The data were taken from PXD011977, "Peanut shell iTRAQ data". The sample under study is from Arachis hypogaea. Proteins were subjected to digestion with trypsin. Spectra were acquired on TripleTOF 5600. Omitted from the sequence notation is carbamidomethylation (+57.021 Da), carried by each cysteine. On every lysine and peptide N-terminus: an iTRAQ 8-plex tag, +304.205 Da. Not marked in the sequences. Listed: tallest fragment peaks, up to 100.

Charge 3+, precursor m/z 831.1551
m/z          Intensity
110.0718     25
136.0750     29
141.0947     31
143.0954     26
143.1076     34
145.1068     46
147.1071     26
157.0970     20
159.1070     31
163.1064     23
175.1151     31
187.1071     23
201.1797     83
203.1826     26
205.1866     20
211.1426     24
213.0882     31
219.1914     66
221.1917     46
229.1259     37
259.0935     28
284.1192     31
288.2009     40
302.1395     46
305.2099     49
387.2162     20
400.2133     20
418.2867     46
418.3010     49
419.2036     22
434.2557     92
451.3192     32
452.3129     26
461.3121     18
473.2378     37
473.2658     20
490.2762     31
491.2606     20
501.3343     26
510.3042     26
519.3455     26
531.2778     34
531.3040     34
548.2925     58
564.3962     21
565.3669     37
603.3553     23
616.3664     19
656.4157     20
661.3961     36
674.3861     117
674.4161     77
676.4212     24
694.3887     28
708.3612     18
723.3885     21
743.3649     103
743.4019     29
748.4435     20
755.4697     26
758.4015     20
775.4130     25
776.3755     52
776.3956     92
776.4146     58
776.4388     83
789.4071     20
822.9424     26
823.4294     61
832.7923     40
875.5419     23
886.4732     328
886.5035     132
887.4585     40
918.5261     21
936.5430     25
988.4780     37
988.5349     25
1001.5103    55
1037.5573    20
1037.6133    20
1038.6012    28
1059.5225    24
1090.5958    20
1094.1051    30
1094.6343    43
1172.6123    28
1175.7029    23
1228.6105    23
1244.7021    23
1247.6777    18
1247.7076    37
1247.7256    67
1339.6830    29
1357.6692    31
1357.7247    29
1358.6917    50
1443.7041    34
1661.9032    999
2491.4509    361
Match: LTHVYTAILKPDNELR
How sure: strong, 90%
Modified residues: only the fixed ones
Formula: C99[13C]14H187N29[15N]2O31
Calculated mass: 2490.4420 Da
Mass error: +0.6 ppm
Bond coverage: 8 of 15
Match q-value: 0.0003
Observed mass: 2490.443 Da
Peaks accounted for: 288.2009 -> y2; 743.3649 -> y6; 418.3010 -> b1; 519.3455 -> b2; 656.4157 -> b3; 755.4697 -> b4; 918.5261 -> b5; 510.3042 -> b6++; 400.2133 -> y3-NH3; 501.3343 -> b2-H2O; 1094.1051 -> b14-NH3++; 2491.4509 -> p; 110.0718 -> immonium H; 136.0750 -> immonium Y; 305.2099 -> cleaved tag
Likely co-fragmented peptide: ENIDPDALPFAR/2 at m/z 831.45, with 490.2762 -> y4; 776.4146 -> b4; 886.4732 -> y8; 1001.5103 -> y9; 1059.5225 -> b7; 1172.6123 -> b8